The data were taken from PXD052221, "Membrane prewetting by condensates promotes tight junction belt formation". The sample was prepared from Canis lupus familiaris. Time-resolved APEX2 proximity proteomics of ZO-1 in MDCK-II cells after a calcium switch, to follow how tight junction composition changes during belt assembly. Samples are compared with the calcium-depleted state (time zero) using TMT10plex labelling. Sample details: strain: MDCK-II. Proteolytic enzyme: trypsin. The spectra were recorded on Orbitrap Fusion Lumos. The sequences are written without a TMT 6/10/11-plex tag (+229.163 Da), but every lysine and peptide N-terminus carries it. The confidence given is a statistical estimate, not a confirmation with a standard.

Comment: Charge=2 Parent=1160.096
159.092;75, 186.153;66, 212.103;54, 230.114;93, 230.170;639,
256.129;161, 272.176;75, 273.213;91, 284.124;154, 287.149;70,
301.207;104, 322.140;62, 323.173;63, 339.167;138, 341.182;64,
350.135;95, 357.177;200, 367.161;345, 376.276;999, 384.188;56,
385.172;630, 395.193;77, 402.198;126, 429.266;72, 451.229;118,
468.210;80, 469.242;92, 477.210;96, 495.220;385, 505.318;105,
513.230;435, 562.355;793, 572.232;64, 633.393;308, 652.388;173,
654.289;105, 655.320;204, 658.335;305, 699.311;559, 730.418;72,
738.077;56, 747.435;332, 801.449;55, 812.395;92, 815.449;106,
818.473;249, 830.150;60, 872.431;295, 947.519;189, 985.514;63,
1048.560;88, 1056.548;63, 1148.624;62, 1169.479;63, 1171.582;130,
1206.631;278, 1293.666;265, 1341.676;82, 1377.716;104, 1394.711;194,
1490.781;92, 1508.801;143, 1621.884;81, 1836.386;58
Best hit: AQNDVDIADVAYYFEK - confident, 99%
Modified residues: only the fixed ones | Monoisotopic mass: 2318.1836 Da | Share of listed intensity explained: 30% | Backbone bonds with an ion: 12 of 15 | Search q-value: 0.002 | Order taken from the database: N3-D4, V5-D6, V10-A11
Peak identities:
159.092;75 [unassigned], 186.153;66 [unassigned], 212.103;54 [unassigned], 230.114;93 [unassigned], 230.170;639 [tag ion],
256.129;161 [unassigned], 272.176;75 [unassigned], 273.213;91 [a1], 284.124;154 [unassigned], 287.149;70 [unassigned],
301.207;104 [b1], 322.140;62 [unassigned], 323.173;63 [unassigned], 339.167;138 [unassigned], 341.182;64 [unassigned],
350.135;95 [unassigned], 357.177;200 [internal ADVA], 367.161;345 [unassigned], 376.276;999 [y1], 384.188;56 [unassigned],
385.172;630 [unassigned], 395.193;77 [unassigned], 402.198;126 [unassigned], 429.266;72 [b2], 451.229;118 [unassigned],
468.210;80 [unassigned], 469.242;92 [unassigned], 477.210;96 [unassigned], 495.220;385 [unassigned], 505.318;105 [y2],
513.230;435 [unassigned], 562.355;793 [unassigned], 572.232;64 [unassigned], 633.393;308 [unassigned], 652.388;173 [y3],
654.289;105 [unassigned], 655.320;204 [unassigned], 658.335;305 [b4], 699.311;559 [unassigned], 730.418;72 [unassigned],
738.077;56 [unassigned], 747.435;332 [unassigned], 801.449;55 [unassigned], 812.395;92 [unassigned], 815.449;106 [y4],
818.473;249 [unassigned], 830.150;60 [unassigned], 872.431;295 [b6], 947.519;189 [unassigned], 985.514;63 [b7],
1048.560;88 [unassigned], 1056.548;63 [b8], 1148.624;62 [y7], 1169.479;63 [unassigned], 1171.582;130 [b9],
1206.631;278 [unassigned], 1293.666;265 [unassigned], 1341.676;82 [b11], 1377.716;104 [unassigned], 1394.711;194 [unassigned],
1490.781;92 [unassigned], 1508.801;143 [unassigned], 1621.884;81 [unassigned], 1836.386;58 [unassigned]